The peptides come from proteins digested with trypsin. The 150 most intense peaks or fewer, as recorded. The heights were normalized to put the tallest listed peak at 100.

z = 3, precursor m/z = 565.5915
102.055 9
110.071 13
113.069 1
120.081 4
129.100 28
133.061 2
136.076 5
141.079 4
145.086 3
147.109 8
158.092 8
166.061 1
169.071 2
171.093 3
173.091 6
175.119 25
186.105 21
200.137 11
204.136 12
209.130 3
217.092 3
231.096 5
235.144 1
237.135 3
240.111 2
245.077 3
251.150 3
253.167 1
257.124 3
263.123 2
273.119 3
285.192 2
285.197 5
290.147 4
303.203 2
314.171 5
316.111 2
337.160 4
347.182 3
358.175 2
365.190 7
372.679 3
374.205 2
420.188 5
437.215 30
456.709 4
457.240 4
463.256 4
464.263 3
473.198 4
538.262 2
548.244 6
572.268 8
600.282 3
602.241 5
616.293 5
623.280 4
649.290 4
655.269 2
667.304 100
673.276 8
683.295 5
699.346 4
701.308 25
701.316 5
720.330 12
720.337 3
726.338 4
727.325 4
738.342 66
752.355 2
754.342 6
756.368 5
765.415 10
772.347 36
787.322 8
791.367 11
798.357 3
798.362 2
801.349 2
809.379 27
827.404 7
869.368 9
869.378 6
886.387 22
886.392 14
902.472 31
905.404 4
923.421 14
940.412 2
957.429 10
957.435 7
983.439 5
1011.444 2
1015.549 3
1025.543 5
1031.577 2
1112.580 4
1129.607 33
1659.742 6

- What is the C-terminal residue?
  Arginine, symbol R.

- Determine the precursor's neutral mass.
  Result 1693.753 Da; calc: (m/z − 1.00728) × 3.

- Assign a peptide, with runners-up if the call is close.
  VGKGDDEANAATEFDR, very high

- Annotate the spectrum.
  102.055 is immonium E; 120.081 is immonium F; 129.100 is a(2); 158.092 is y(1)-NH3; 173.091 is internal AT; 175.119 is y(1); 231.096 is internal TE; 245.077 is internal DE; 257.124 is internal ANA; 273.119 is y(2)-NH3; 285.192 is b(3); 290.147 is y(2); 316.111 is internal DEA; 358.175 is internal GKGD; 420.188 is y(3)-NH3; 437.215 is y(3); 457.240 is b(5); 548.244 is y(4)-H2O; 572.268 is b(6); 649.290 is y(5)-H2O; 667.304 is y(5); 683.295 is b(7)-H2O; 701.308 is b(7); 720.330 is y(6)-H2O; 738.342 is y(6); 754.342 is b(8)-H2O; 772.347 is b(8); 791.367 is y(7)-H2O; 798.357 is y(15)^2; 809.379 is y(7); 869.368 is b(9)-NH3; 886.392 is b(9); 905.404 is y(8)-H2O; 923.421 is y(8); 957.429 is b(10); 1011.444 is b(11)-NH3

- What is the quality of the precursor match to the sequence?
  Referenced to the computed m/z of 565.5921, the error is -1.0 ppm.